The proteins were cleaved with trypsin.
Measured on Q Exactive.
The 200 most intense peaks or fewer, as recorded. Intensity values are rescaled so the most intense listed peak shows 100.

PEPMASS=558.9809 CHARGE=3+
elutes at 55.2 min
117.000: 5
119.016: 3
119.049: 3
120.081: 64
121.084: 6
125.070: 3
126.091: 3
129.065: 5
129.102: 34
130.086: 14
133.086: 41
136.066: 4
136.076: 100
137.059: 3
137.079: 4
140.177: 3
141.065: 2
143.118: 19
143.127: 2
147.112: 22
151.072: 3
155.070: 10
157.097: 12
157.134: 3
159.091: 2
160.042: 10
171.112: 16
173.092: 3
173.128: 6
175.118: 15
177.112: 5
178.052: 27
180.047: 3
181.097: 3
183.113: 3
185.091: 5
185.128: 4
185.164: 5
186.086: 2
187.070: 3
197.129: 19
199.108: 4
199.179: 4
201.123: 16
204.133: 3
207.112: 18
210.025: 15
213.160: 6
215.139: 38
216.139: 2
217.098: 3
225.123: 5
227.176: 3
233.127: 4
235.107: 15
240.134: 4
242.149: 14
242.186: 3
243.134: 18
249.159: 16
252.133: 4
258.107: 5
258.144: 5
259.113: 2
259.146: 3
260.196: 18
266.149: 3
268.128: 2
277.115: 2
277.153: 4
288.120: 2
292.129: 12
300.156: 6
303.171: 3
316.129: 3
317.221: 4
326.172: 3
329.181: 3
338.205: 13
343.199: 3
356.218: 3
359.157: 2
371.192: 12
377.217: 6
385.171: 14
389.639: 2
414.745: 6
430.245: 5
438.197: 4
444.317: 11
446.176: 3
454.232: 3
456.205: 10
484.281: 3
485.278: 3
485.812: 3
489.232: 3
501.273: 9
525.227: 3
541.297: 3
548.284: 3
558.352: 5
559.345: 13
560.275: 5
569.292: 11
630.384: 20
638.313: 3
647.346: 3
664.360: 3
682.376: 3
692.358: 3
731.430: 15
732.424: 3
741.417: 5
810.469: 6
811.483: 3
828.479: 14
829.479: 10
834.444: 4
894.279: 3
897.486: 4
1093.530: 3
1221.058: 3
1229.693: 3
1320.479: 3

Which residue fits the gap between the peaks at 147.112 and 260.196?
Here the gap is 113.084, a match for leucine or isoleucine (L/I) with its residue mass of 113.084.

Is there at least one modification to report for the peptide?
No modifications to list.

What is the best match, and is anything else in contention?
1) ELLYAGISPTADAILK, very high, 99%

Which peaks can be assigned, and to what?
136.076 imm Y, 215.139 a2, 129.102 y1-18, 147.112 y1, 630.384 y6, 243.134 b2, 260.196 y2, 731.430 y7, 828.479 y8, 130.086 y1-17, 385.171 internal PTAD, 242.149 internal AGI, 338.205 b3-18, 292.129 internal YAG, 371.192 internal ADAI, 569.292 internal PTADAI, 444.317 y4, 829.479 y8 13C, 501.273 b4-18, 414.745 y8^2, 810.469 y8-18, 300.156 internal DAI, 258.144 internal GIS, 258.107 internal ADA, 225.123 b2-18, 137.079 imm Y 13C, 240.134 internal GIS-18, 647.346 b6, 329.181 internal AGIS, 242.186 y2-18, 356.218 b3, 216.139 a2 13C, 359.157 internal TADA, 288.120 internal TAD

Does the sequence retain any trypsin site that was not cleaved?
Count: 0.

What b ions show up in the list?
b2, b3 and b6.